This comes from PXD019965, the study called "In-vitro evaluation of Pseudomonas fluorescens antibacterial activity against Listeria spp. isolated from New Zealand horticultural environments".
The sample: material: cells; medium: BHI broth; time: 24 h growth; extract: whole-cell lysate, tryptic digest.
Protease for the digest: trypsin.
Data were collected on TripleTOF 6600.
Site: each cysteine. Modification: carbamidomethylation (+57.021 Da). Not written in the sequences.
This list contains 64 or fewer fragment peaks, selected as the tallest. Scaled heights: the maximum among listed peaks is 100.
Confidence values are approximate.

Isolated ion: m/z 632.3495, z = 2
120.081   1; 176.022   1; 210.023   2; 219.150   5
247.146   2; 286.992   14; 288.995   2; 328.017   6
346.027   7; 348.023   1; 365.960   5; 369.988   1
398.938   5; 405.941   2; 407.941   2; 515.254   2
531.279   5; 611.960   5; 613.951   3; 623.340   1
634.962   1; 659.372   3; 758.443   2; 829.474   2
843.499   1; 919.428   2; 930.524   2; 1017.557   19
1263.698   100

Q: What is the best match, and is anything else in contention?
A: FVSTAVKPTGEK, 0.99

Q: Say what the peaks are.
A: y5 (531.279) | y6 +K (659.372) | y7 +V (758.443) | y8 +A (829.474) | y9 +T (930.524) | y10 +S (1017.557) | b2 +FV (247.146) | a2 (219.150) | prec-H2O^2 (623.340) | prec (1263.698) | Imm-F (120.081)

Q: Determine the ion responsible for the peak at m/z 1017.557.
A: For m/z 1017.557, the assignment is y10: the last 10 residues (STAVKPTGEK), charge 1+.

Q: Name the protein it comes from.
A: UPF0312 protein CIB54_25620 (CIB54_25620, A0A2N1DV81), residues 108 to 119 (shared; other genes: 1).